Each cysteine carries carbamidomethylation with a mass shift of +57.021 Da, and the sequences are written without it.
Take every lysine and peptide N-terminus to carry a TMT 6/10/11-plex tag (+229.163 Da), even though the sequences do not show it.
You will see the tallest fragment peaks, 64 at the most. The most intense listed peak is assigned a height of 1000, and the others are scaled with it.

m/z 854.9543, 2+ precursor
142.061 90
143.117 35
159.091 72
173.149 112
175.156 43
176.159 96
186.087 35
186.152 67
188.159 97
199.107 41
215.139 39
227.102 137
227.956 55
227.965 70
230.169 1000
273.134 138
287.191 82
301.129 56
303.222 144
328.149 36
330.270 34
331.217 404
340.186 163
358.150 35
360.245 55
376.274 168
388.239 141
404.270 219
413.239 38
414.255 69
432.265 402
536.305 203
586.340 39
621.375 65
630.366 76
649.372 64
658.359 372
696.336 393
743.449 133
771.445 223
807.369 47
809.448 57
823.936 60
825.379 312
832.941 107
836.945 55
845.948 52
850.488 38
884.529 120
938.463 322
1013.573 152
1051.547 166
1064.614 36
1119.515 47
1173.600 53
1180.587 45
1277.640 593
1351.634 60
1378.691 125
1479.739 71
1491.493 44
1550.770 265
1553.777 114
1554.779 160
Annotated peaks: y1 = 376.27 | y2 = 536.31 | y3 = 696.34 | y4 = 825.38 | y5 = 938.46 | y6 = 1051.55 | y7 = 1180.59 | y8 = 1277.64 | y9 = 1378.69 | b1 = 331.22 | b2 = 432.27 | b4 = 658.36 | b5 = 771.45 | b6 = 884.53 | b7 = 1013.57 | b8 = 1173.60 | y4-H2O = 807.37 | b2-H2O = 414.26 | a1 = 303.22 | a2 = 404.27 | a4 = 630.37 | a5 = 743.45 | parent-H2O 2+ = 845.95 | internal TP = 199.11 | internal PE = 227.10 | internal TPE = 328.15 | internal PEI = 340.19 | tag ion = 230.17
Putative peptide: TTPEILECCK
Match probability: 99%
Monoisotopic mass: 1707.8941 Da | Explained intensity: 70% | Bonds covered: 9 of 9 | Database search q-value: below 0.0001 | Protein's organism: Drosophila melanogaster | Observed mass: 1707.894 Da

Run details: Sample: Drosophila melanogaster. Recorded for this sample: material: embryos; time: 18-24 h after egg laying; extract: anti-HA immunoprecipitation; mixed conditions: BRWD3-HA IP and Oregon-R control IP, 3 replicates each. The proteins underwent trypsin digestion. MS instrument: Orbitrap Fusion | fragmentation: HCD.